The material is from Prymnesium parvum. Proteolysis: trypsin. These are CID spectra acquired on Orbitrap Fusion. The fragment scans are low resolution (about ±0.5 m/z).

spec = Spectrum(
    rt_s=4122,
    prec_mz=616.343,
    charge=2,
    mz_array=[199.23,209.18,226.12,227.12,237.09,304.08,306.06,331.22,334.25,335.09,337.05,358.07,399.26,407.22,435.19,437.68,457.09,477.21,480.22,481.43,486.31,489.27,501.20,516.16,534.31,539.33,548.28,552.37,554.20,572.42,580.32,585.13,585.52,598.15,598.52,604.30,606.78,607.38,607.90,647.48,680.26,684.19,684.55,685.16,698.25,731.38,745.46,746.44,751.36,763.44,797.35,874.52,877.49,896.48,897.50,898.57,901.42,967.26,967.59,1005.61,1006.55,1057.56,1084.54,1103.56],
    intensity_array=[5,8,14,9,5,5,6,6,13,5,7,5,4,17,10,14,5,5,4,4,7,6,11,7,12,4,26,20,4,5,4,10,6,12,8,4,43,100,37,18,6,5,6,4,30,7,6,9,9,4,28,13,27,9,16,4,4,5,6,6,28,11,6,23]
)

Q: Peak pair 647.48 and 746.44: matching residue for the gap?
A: The spacing comes out at 98.96. That corresponds to valine (V), residue mass 99.07.

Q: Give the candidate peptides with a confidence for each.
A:
1. KPEMVVPYLR (confidence 0.99)

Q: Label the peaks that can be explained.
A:
b2-NH3	209.18
b2	226.12
b4	486.31
y4	548.28
y9(2+)	552.37
p-H2O(2+)	607.38
y5	647.48
y6	746.44
b7-H2O	763.44
y7	877.49
y8	1006.55
b9	1057.56
y9	1103.56

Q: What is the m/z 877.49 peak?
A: Peak m/z 877.49 -> y7: the last 7 residues (MVVPYLR), charge 1+.